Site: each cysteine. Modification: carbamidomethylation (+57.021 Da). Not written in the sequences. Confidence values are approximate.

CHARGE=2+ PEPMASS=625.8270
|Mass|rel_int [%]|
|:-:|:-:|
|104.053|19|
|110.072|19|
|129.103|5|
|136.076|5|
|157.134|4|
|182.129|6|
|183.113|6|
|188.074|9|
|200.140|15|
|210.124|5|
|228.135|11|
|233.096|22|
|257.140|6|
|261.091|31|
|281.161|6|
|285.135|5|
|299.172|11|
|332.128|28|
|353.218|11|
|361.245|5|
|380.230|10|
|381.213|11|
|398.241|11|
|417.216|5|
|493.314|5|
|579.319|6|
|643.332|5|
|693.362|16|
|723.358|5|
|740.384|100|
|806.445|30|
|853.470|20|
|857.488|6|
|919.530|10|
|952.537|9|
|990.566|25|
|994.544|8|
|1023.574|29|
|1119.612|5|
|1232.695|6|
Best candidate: MEAIINSMTLK
Confidence in the match: 0.99
Modified residues: none
Formula: C53H95N13O17S2
Precursor error: -1.3 ppm
Share of listed intensity explained: 37%
Backbone bonds with an ion: 7 of 10
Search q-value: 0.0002
Protein match: Signal recognition particle protein (ffh, A0A1B3F462)
Organism: Enterobacter cloacae
Annotation: 104.053 [imm. M], 129.103 [y1-H2O], 233.096 [a2], 261.091 [b2], 332.128 [b3], 361.245 [y3], 579.319 [y5], 693.362 [y6], 806.445 [y7], 919.530 [y8], 990.566 [y9], 1119.612 [y10]

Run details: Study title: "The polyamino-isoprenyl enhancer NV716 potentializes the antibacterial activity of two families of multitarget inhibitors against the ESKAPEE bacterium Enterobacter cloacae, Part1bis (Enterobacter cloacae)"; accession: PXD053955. Sample origin: Enterobacter cloacae. The sample: strain: ATCC 23355; material: cell lysate; extract: streptavidin enrichment of click-labelled proteins. Protein digestion was performed with trypsin. The mass spectrometer was Q Exactive Plus. The peak lists were processed by MaxQuant, which moves fragments of known charge to their 1+ m/z.